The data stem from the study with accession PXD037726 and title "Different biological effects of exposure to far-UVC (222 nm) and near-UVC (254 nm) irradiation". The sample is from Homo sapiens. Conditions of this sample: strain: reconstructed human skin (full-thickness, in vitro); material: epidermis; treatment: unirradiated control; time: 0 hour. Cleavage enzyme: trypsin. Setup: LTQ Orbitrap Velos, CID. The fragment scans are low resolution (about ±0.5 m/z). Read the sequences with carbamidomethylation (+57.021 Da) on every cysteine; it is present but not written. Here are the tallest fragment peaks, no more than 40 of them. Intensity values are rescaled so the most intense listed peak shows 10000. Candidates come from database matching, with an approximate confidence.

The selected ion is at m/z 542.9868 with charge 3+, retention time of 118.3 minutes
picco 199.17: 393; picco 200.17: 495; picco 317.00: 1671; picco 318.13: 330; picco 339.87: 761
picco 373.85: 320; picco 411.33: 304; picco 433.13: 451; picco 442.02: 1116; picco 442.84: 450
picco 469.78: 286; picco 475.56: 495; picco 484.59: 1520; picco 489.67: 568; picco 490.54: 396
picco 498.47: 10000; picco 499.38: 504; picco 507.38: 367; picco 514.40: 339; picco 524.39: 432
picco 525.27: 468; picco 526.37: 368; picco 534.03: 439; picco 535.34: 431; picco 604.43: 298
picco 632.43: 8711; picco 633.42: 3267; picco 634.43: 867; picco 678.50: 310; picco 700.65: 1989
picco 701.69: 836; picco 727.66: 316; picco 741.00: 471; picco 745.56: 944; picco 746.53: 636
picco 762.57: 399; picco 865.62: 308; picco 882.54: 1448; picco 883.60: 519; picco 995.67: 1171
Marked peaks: y5^2 317.00 | b6^2 339.87 | b8^2 442.02 | y8^2 475.56 | b9^2 498.47 | y4 535.34 | y5 632.43 | y5 iso1 633.42 | b6 678.50 | b13^2 741.00 | y6 745.56 | b8 882.54 | b8 iso1 883.60 | b9 995.67
Peptide call: IHSVLQGFIPLFQK
Match probability: 90%
PTMs: none
Formula: C79H123N19O18
Bond coverage: 5 of 13
Protein: Transmembrane protein 40 (TMEM40, Q8WWA1)
Position in protein: 210-223
Measured neutral mass: 1625.939 Da